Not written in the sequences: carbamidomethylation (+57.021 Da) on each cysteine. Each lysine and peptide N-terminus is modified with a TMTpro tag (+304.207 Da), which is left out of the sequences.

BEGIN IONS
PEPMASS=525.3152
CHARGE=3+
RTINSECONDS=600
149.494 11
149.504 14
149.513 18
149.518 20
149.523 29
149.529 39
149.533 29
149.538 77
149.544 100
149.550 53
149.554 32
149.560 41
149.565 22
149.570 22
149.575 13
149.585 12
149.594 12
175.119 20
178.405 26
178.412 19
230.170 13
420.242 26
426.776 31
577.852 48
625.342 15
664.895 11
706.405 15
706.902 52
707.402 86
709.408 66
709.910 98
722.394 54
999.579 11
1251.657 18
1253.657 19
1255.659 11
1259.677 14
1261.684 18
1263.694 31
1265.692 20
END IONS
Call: DKPPPGAGAR
Confidence in the match: 99%
Modified residues: only the fixed ones; Chemical formula: C57[13C]14H118N16[15N]4O19; Calculated monoisotopic mass: 1572.9233 Da; Error: +0.3 ppm; Explained intensity: 16%; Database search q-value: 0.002; Source protein: Microtubule cross-linking factor 1 (MTCL1, Q9Y4B5); Location: 109-118; Organism: Homo sapiens
Peak annotations:
175.119: y1
625.342: y7
722.394: y8
577.852: y9²⁺
420.242: b1
426.776: b2²⁺
664.895: b8²⁺

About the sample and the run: Sampled organism(s): Homo sapiens. The sample: strain: HCT116; material: cell lysate; extract: soluble fraction after 48-58 °C heat gradient; multiplexed treatments: water control, O-acetyl-ADP-ribose, ADP-ribose, nicotinamide, NAD, AMP (1 mM each). Proteins were proteolysed with trypsin. The peptide ions were fragmented by HCD; the mass spectrometer was Orbitrap Fusion Lumos.